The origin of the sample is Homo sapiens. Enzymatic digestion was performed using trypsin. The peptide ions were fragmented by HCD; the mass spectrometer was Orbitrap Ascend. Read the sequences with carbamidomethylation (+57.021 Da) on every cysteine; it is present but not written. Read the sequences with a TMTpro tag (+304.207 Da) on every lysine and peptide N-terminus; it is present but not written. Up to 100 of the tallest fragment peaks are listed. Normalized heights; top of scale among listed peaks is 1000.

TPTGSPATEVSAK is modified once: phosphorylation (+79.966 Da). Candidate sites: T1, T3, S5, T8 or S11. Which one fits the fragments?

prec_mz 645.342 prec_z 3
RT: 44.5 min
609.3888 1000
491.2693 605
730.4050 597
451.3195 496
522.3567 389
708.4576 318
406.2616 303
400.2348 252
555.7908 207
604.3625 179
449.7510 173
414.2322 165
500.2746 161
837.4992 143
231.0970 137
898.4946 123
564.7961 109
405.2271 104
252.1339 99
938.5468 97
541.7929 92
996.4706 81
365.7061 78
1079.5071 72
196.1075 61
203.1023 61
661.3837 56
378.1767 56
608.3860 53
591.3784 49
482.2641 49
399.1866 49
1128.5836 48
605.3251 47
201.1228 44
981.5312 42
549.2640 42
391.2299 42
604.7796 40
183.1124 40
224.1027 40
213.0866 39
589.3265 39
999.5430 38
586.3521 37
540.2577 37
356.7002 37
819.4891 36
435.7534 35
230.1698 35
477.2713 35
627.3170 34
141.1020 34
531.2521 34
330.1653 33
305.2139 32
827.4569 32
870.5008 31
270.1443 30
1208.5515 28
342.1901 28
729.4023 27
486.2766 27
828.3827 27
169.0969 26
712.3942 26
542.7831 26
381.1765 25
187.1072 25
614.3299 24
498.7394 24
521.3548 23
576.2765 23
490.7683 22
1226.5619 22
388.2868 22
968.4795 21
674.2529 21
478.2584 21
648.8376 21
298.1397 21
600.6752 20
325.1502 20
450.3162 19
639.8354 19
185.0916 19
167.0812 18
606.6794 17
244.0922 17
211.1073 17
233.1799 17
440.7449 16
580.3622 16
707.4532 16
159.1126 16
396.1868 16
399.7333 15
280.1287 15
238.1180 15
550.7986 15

The modification resides on S5; written in full, TPTGS[+79.9663]PATEVSAK. ion(s): b3 at 604.3625 and b4 at 661.3837 | fits: S5 | does not fit: T3. b5 at 828.3827, y6 at 938.5468 and b7 at 996.4706 can be explained by S5 but not by T8. Judged by b1 at 406.2616, b3 at 604.3625 and b4 at 661.3837, the fit is to S5 and not to T1.

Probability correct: 99%
Marked peaks:
- int PA-CO, 141.1020
- int VS-CO, 159.1126
- int PA, 169.0969
- int VS, 187.1072
- int TE-CO, 203.1023
- int TE-H2O, 213.0866
- int TE, 231.0970
- int PAT-H2O, 252.1339
- int PAT, 270.1443
- whole tag, 305.2139
- int TEV, 330.1653
- int PATE, 399.1866
- b1, 406.2616
- y1, 451.3195
- y2, 522.3567
- b3-H2O, 586.3521
- y3-H2O, 591.3784
- b3, 604.3625
- y3, 609.3888
- b4, 661.3837
- y4, 708.4576
- b5-H3PO4, 730.4050
- y5-H2O, 819.4891
- b6-H3PO4, 827.4569
- b5, 828.3827
- y5, 837.4992
- b7-H3PO4, 898.4946
- y6, 938.5468
- a7, 968.4795
- b7, 996.4706
- b8-H3PO4, 999.5430
- b8-H2O, 1079.5071
- b9-H3PO4, 1128.5836
- b9-H2O, 1208.5515
- b9, 1226.5619